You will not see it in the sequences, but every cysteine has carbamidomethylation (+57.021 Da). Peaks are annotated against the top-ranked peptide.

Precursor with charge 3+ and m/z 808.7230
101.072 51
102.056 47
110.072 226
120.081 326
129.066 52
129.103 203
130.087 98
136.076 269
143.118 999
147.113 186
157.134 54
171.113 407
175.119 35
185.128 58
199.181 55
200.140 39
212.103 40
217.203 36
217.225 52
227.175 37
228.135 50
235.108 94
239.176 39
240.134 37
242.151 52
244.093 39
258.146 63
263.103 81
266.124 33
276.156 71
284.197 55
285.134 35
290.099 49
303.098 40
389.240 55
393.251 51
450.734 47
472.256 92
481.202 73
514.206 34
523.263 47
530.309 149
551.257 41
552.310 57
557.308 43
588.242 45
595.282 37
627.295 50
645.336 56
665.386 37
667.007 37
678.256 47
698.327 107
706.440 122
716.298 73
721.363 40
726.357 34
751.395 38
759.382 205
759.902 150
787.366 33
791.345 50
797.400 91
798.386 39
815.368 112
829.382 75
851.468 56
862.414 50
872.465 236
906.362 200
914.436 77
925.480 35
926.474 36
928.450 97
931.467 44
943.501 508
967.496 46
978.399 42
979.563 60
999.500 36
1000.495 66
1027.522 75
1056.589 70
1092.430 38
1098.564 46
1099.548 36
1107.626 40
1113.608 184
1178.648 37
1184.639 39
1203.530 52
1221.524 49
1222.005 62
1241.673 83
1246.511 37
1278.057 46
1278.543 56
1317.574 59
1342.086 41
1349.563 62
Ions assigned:
y1	147.113
y2	276.156
y3	389.240
y4	552.310
y5	665.386
y6	851.468
y8	1107.626
y9	1178.648
y12²⁺	759.902
y15²⁺	931.467
y16³⁺	667.007
b2	263.103
b5	678.256
b6	791.345
b7	906.362
b10	1246.511
y1-H2O	129.103
y1-NH3	130.087
y2-H2O	258.146
y12-NH3²⁺	751.395
a2	235.108
internal HDLD	481.202
Imm-Q	101.072
Imm-E	102.056
Imm-H	110.072
Imm-F	120.081
Imm-Y	136.076
Plausible peptides: {"DFYHDLDPNEAKQWLYLEK": "very strong"}
Modified residues: none
Molecular formula: C113H158N26O34
Bond coverage: 14 of 18
Protein: Heat shock 70 kDa protein 12A (HSPA12A, O43301)
Location: 120-138
Organism: Homo sapiens

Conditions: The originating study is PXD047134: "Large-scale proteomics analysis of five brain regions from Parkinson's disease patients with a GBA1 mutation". Material from Homo sapiens was analysed. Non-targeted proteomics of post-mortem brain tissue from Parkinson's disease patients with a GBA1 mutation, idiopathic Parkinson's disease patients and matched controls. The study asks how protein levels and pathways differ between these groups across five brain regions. Sample details: material: brain tissue; clinical group: idiopathic Parkinson's disease. Cleavage enzyme: trypsin. Fragmentation was carried out by HCD, with Q Exactive HF as the instrument.